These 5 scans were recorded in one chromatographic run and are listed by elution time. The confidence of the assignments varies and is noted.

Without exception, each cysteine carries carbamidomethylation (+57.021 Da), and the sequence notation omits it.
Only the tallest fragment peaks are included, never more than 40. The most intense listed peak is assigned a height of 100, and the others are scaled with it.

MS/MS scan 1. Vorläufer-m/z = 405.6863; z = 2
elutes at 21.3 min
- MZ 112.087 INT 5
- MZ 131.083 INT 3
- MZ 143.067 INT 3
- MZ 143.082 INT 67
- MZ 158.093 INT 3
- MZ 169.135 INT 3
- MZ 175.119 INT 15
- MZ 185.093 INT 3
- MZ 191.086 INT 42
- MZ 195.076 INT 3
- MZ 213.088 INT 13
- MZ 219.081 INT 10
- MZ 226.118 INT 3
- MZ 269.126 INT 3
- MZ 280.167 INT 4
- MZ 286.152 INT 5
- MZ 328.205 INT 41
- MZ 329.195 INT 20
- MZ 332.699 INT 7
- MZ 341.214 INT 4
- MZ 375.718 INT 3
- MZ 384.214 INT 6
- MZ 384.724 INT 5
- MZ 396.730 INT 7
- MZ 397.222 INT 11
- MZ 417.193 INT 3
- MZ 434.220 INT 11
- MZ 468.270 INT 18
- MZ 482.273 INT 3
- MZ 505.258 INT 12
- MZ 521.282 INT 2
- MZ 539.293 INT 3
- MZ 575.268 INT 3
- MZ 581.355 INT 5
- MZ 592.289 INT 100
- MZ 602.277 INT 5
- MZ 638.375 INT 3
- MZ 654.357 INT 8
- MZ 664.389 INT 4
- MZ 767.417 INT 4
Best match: SMSAMQR [near certain, 98%]
Source protein: Alpha-actinin-3 (ACTN3, A0A6J0V847)
Peak assignments:
- MZ 112.087 INT 5 immonium R-17
- MZ 131.083 INT 3 ?
- MZ 143.067 INT 3 ?
- MZ 143.082 INT 67 ?
- MZ 158.093 INT 3 y1-17
- MZ 169.135 INT 3 ?
- MZ 175.119 INT 15 y1
- MZ 185.093 INT 3 ?
- MZ 191.086 INT 42 a2
- MZ 195.076 INT 3 ?
- MZ 213.088 INT 13 ?
- MZ 219.081 INT 10 b2
- MZ 226.118 INT 3 ?
- MZ 269.126 INT 3 ?
- MZ 280.167 INT 4 ?
- MZ 286.152 INT 5 y2-17
- MZ 328.205 INT 41 ?
- MZ 329.195 INT 20 ?
- MZ 332.699 INT 7 ?
- MZ 341.214 INT 4 ?
- MZ 375.718 INT 3 ?
- MZ 384.214 INT 6 ?
- MZ 384.724 INT 5 ?
- MZ 396.730 INT 7 ?
- MZ 397.222 INT 11 ?
- MZ 417.193 INT 3 y3-17
- MZ 434.220 INT 11 y3
- MZ 468.270 INT 18 ?
- MZ 482.273 INT 3 ?
- MZ 505.258 INT 12 y4
- MZ 521.282 INT 2 ?
- MZ 539.293 INT 3 ?
- MZ 575.268 INT 3 y5-17
- MZ 581.355 INT 5 ?
- MZ 592.289 INT 100 y5
- MZ 602.277 INT 5 ?
- MZ 638.375 INT 3 ?
- MZ 654.357 INT 8 ?
- MZ 664.389 INT 4 ?
- MZ 767.417 INT 4 ?

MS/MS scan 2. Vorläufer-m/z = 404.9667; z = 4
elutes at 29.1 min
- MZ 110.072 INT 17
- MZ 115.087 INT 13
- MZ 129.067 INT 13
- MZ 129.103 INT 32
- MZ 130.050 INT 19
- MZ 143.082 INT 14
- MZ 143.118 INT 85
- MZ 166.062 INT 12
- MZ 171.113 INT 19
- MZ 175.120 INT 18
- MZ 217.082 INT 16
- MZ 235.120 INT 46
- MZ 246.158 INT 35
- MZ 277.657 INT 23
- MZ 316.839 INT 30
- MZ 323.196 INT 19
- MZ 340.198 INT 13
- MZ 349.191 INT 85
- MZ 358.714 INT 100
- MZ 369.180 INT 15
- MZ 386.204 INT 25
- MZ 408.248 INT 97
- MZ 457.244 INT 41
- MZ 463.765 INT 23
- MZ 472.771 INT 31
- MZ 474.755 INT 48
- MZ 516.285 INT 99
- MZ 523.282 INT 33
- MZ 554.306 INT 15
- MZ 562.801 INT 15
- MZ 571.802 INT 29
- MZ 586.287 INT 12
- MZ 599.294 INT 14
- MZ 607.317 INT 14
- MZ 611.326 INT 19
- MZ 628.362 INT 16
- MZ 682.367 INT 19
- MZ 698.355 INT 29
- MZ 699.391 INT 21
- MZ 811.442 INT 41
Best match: KAADAESEVASLNRR [near certain, 99%]
Source protein: Tropomyosin beta chain isoform X1 (TPM2, A0ABM5FUY5)
Peak assignments:
- MZ 110.072 INT 17 ?
- MZ 115.087 INT 13 internal-AA-28
- MZ 129.067 INT 13 ?
- MZ 129.103 INT 32 ?
- MZ 130.050 INT 19 ?
- MZ 143.082 INT 14 internal-AA
- MZ 143.118 INT 85 internal-VA-28
- MZ 166.062 INT 12 ?
- MZ 171.113 INT 19 internal-VA
- MZ 175.120 INT 18 y1
- MZ 217.082 INT 16 internal-ES
- MZ 235.120 INT 46 ?
- MZ 246.158 INT 35 ?
- MZ 277.657 INT 23 ?
- MZ 316.839 INT 30 ?
- MZ 323.196 INT 19 y5^2
- MZ 340.198 INT 13 ?
- MZ 349.191 INT 85 ?
- MZ 358.714 INT 100 y6^2
- MZ 369.180 INT 15 b4-17
- MZ 386.204 INT 25 b4
- MZ 408.248 INT 97 y7^2
- MZ 457.244 INT 41 b5
- MZ 463.765 INT 23 y8-18^2
- MZ 472.771 INT 31 y8^2
- MZ 474.755 INT 48 ?
- MZ 516.285 INT 99 y9^2
- MZ 523.282 INT 33 ?
- MZ 554.306 INT 15 ?
- MZ 562.801 INT 15 ?
- MZ 571.802 INT 29 y10-18^2
- MZ 586.287 INT 12 b6
- MZ 599.294 INT 14 ?
- MZ 607.317 INT 14 y11-18^2
- MZ 611.326 INT 19 ?
- MZ 628.362 INT 16 y5-17
- MZ 682.367 INT 19 ?
- MZ 698.355 INT 29 ?
- MZ 699.391 INT 21 y6-17
- MZ 811.442 INT 41 ?

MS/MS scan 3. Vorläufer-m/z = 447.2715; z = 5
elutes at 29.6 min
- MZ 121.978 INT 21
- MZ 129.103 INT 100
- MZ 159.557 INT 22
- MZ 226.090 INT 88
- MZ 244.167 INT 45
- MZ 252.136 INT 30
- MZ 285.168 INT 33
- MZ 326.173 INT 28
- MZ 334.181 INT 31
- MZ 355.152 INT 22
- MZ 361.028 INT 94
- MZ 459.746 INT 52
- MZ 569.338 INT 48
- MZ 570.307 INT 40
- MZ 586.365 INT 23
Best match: KKPTPPPKPEAPPAKVPEVPK [toss-up, 60%] or something unlisted [toss-up, 40%]
Peak assignments:
- MZ 121.978 INT 21 ?
- MZ 129.103 INT 100 b2^2
- MZ 159.557 INT 22 ?
- MZ 226.090 INT 88 ?
- MZ 244.167 INT 45 y2
- MZ 252.136 INT 30 ?
- MZ 285.168 INT 33 y5^2
- MZ 326.173 INT 28 internal-VPE
- MZ 334.181 INT 31 ?
- MZ 355.152 INT 22 ?
- MZ 361.028 INT 94 ?
- MZ 459.746 INT 52 ?
- MZ 569.338 INT 48 y5
- MZ 570.307 INT 40 ?
- MZ 586.365 INT 23 ?

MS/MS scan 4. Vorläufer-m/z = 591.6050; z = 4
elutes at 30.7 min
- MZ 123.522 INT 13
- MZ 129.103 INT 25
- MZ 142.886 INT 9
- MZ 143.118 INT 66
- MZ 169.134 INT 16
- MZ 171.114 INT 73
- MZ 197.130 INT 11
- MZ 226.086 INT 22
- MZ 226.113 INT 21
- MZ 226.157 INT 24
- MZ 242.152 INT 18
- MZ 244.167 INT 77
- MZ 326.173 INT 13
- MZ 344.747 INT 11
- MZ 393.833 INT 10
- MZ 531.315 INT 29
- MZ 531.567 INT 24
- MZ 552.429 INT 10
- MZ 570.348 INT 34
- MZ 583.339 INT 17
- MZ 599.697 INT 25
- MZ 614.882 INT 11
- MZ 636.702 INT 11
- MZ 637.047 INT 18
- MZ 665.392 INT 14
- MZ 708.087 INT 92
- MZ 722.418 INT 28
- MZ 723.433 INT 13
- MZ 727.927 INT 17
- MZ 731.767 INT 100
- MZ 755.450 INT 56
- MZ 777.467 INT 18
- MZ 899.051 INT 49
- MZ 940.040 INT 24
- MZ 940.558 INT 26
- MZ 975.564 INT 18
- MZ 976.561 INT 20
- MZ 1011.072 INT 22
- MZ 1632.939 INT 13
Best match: VAAPVEPKKPERPPAKVPEVPK [very likely, 90%]
Source protein: Titin (TTN, A0ABM5EUM0)
Peak assignments:
- MZ 123.522 INT 13 ?
- MZ 129.103 INT 25 y1-18
- MZ 142.886 INT 9 ?
- MZ 143.118 INT 66 a2
- MZ 169.134 INT 16 internal-PV-28
- MZ 171.114 INT 73 b2
- MZ 197.130 INT 11 internal-PV
- MZ 226.086 INT 22 ?
- MZ 226.113 INT 21 ?
- MZ 226.157 INT 24 y2-18
- MZ 242.152 INT 18 b3
- MZ 244.167 INT 77 y2
- MZ 326.173 INT 13 internal-PVE
- MZ 344.747 INT 11 ?
- MZ 393.833 INT 10 ?
- MZ 531.315 INT 29 y10^2
- MZ 531.567 INT 24 ?
- MZ 552.429 INT 10 ?
- MZ 570.348 INT 34 ?
- MZ 583.339 INT 17 ?
- MZ 599.697 INT 25 y16^3
- MZ 614.882 INT 11 ?
- MZ 636.702 INT 11 ?
- MZ 637.047 INT 18 ?
- MZ 665.392 INT 14 y12-17^2
- MZ 708.087 INT 92 y19^3
- MZ 722.418 INT 28 y13^2
- MZ 723.433 INT 13 ?
- MZ 727.927 INT 17 ?
- MZ 731.767 INT 100 y20^3
- MZ 755.450 INT 56 y21^3
- MZ 777.467 INT 18 y14-18^2
- MZ 899.051 INT 49 y16^2
- MZ 940.040 INT 24 ?
- MZ 940.558 INT 26 ?
- MZ 975.564 INT 18 ?
- MZ 976.561 INT 20 ?
- MZ 1011.072 INT 22 b19^2
- MZ 1632.939 INT 13 ?

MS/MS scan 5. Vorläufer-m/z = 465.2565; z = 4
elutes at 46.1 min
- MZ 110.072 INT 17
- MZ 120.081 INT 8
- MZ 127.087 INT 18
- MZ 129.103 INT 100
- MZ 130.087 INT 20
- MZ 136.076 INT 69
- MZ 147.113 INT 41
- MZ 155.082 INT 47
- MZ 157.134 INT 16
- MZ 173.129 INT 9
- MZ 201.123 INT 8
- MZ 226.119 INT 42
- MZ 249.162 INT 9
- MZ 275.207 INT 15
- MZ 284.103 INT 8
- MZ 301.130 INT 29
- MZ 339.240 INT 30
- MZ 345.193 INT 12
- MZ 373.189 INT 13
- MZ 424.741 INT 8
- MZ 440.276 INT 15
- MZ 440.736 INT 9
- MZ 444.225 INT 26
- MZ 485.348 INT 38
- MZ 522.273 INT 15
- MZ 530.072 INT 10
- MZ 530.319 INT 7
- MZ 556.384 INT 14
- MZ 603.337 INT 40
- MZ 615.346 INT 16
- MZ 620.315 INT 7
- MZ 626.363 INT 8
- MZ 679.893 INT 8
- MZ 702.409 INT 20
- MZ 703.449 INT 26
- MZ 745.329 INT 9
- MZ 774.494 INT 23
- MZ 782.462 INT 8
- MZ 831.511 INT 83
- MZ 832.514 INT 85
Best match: YHTVKDALDIVYHRK [very likely, 90%]
Peak assignments:
- MZ 110.072 INT 17 immonium H
- MZ 120.081 INT 8 ?
- MZ 127.087 INT 18 ?
- MZ 129.103 INT 100 y1-18
- MZ 130.087 INT 20 y1-17
- MZ 136.076 INT 69 immonium Y
- MZ 147.113 INT 41 y1
- MZ 155.082 INT 47 ?
- MZ 157.134 INT 16 ?
- MZ 173.129 INT 9 ?
- MZ 201.123 INT 8 ?
- MZ 226.119 INT 42 ?
- MZ 249.162 INT 9 ?
- MZ 275.207 INT 15 ?
- MZ 284.103 INT 8 ?
- MZ 301.130 INT 29 b2
- MZ 339.240 INT 30 ?
- MZ 345.193 INT 12 ?
- MZ 373.189 INT 13 ?
- MZ 424.741 INT 8 ?
- MZ 440.276 INT 15 y3
- MZ 440.736 INT 9 ?
- MZ 444.225 INT 26 ?
- MZ 485.348 INT 38 ?
- MZ 522.273 INT 15 ?
- MZ 530.072 INT 10 ?
- MZ 530.319 INT 7 ?
- MZ 556.384 INT 14 ?
- MZ 603.337 INT 40 y4
- MZ 615.346 INT 16 y10^2
- MZ 620.315 INT 7 ?
- MZ 626.363 INT 8 ?
- MZ 679.893 INT 8 ?
- MZ 702.409 INT 20 y5
- MZ 703.449 INT 26 ?
- MZ 745.329 INT 9 ?
- MZ 774.494 INT 23 ?
- MZ 782.462 INT 8 ?
- MZ 831.511 INT 83 ?
- MZ 832.514 INT 85 ?

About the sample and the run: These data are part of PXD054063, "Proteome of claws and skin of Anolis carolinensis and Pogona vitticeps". The study covers Anolis carolinensis and Pogona vitticeps. Tissue lysed in urea/thiourea/CHAPSO/DTT at 70 °C, homogenized, reduced, alkylated, SP3 bead cleanup, trypsin/LysC digestion, SPE; nano-LC Ultimate 3000 with Orbitrap Exploris 480 and FAIMS. Recorded for this sample: material: back skin. Protease: trypsin. Mass spectrometer: Orbitrap Exploris 480. Fragmentation method: HCD.